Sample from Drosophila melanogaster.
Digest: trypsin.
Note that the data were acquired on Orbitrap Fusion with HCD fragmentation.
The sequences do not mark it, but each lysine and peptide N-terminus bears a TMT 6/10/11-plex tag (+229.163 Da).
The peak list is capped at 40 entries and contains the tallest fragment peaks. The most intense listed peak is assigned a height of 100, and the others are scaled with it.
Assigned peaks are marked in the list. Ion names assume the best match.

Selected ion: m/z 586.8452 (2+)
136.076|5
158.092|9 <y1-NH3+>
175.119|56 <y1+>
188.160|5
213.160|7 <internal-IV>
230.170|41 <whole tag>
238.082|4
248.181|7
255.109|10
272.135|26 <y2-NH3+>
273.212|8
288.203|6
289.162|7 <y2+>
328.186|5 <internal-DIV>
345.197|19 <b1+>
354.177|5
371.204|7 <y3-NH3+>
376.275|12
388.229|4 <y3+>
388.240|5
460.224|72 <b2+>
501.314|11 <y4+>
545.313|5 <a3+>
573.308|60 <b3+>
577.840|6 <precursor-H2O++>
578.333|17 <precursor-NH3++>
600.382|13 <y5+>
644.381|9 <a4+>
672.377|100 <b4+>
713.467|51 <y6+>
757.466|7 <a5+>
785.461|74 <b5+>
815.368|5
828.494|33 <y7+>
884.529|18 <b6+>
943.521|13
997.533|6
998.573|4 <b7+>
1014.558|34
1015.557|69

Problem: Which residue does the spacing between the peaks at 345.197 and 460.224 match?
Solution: Gap: 115.027 | Match: aspartate (D) | Residue mass: 115.027

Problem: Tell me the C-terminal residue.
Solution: R (arginine).

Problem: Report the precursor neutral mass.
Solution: First m/z − 1.00728, then × 2: 1171.676 Da.

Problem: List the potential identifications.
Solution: DDIVLVNR
Confidence in the match: 99%

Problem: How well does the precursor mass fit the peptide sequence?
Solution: The expected m/z is 586.8455, making the error -0.5 ppm.

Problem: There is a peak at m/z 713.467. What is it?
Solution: m/z 713.467 is due to y6+, that is, the last 6 residues (IVLVNR), charge 1+.

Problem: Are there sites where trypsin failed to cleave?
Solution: The peptide contains none.